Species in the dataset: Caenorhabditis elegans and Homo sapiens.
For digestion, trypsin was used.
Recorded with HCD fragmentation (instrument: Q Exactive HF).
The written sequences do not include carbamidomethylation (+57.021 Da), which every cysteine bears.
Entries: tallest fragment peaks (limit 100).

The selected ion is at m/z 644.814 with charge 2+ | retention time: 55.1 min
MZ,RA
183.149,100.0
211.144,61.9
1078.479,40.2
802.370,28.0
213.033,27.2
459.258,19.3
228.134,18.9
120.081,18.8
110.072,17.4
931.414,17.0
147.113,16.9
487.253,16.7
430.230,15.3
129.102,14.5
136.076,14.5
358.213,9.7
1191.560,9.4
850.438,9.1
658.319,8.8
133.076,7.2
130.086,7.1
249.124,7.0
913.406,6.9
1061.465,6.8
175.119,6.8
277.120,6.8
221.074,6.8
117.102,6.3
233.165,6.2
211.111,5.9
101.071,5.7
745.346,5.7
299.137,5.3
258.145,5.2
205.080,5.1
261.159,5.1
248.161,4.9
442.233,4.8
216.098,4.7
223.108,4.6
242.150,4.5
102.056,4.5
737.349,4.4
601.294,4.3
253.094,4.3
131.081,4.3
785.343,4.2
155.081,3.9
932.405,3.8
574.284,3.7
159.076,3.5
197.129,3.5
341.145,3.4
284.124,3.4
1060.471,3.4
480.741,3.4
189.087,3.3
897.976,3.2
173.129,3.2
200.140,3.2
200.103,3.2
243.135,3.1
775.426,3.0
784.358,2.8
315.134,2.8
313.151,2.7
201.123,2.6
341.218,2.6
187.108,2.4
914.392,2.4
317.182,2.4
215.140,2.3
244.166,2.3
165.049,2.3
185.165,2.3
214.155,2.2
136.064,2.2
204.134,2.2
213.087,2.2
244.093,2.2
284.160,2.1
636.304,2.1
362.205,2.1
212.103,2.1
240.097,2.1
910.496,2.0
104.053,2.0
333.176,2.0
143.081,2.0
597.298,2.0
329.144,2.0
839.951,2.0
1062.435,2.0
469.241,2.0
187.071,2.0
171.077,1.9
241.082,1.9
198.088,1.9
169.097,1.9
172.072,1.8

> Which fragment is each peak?
147.113 y1; 333.176 y3; 430.230 y4; 601.294 y6; 658.319 y7; 745.346 y8; 931.414 y10; 1078.479 y11; 1191.560 y12; 211.144 b2; 358.213 b3; 487.253 b4; 802.370 b8; 129.102 y1-H2O; 130.086 y1-NH3; 258.145 y2-H2O; 913.406 y10-H2O; 914.392 y10-NH3; 1060.471 y11-H2O; 1061.465 y11-NH3; 469.241 b4-H2O; 784.358 b8-H2O; 785.343 b8-NH3; 183.149 a2; 459.258 a4; 636.304 precursor-NH3²⁺; 155.081 internal GP; 159.076 internal EG-CO; 172.072 internal GN; 187.071 internal EG; 212.103 internal GPG; 233.165 internal LF-CO; 249.124 internal FE-CO; 261.159 internal LF; 277.120 internal FE; 284.124 internal PGE; 341.145 internal GPGE; 102.056 imm. E; 120.081 imm. F

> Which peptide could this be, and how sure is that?
PLFEGSGNGPGEK (firm)

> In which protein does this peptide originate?
V-type proton ATPase subunit (vha-16, Q95YD5, Caenorhabditis elegans), residues 273 to 285.

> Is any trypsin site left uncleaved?
Zero missed sites.

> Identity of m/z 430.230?
m/z 430.230 is due to y4, that is, the last 4 residues (PGEK), charge 1+.